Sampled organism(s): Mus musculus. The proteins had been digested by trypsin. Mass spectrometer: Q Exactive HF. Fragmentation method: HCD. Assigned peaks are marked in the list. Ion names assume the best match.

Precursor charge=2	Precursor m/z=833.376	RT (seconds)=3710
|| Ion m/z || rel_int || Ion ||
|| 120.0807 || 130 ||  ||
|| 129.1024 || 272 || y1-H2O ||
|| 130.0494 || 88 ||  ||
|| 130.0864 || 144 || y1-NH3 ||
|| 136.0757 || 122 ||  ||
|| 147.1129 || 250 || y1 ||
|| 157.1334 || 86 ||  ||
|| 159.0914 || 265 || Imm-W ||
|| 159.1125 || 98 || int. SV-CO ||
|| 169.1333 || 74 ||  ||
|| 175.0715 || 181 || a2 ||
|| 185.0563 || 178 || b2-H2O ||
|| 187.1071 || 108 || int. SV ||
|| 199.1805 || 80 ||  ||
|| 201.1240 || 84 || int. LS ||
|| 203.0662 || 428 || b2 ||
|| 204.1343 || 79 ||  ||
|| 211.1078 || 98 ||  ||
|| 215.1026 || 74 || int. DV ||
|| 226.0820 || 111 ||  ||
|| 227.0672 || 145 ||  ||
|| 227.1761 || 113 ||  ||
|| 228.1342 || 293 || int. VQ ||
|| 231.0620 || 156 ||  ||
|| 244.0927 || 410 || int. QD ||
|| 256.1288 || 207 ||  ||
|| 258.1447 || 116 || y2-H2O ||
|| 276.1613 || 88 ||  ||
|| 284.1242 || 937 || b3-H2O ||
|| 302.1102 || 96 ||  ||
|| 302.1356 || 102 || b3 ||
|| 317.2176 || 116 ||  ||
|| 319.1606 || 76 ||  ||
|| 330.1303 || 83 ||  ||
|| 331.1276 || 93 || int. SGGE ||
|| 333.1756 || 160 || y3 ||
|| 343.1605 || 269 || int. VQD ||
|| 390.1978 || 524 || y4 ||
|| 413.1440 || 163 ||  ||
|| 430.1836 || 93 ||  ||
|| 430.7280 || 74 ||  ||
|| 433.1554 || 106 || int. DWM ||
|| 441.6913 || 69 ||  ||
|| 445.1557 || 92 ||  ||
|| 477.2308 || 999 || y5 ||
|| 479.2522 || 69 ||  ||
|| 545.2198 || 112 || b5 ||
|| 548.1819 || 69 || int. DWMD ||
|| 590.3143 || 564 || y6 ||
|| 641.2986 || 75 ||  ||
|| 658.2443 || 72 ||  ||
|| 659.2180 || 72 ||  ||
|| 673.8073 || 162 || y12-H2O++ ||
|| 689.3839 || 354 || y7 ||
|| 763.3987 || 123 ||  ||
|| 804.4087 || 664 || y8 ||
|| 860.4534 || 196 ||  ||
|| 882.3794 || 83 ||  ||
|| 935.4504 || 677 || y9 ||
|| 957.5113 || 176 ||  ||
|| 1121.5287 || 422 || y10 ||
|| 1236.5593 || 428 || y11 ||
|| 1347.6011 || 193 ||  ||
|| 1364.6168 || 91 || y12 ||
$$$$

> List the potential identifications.
  DSVQDWMDVLSGGEK (0.99)

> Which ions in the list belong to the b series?
b2, b3 and b5.

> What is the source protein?
ATP-binding cassette sub-family D member 3 (Abcd3, P55096), residues 562 to 576.